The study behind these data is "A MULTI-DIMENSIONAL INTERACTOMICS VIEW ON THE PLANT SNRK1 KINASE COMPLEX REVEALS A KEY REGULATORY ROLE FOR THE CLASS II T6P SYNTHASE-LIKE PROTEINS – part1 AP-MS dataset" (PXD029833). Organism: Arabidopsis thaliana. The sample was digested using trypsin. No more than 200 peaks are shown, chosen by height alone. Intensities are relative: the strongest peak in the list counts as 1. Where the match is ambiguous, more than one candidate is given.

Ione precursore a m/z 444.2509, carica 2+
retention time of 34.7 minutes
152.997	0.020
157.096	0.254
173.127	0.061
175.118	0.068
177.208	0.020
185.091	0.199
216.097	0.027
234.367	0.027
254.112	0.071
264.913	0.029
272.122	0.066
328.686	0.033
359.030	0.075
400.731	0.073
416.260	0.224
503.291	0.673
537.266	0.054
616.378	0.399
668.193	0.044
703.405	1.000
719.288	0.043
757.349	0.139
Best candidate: SPSLSGAIR [99%]
PTMs: none
Theoretical neutral mass: 886.4872 Da
Mass error: +0.0 ppm
Cleavages seen: 6 of 8
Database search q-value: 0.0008
Annotated peaks: a2 = 157.096 | y1 = 175.118 | b2 = 185.091 | SGA internal = 216.097 | b3-H2O = 254.112 | b3 = 272.122 | y8++ = 400.731 | y4 = 416.260 | y5 = 503.291 | y6 = 616.378 | y7 = 703.405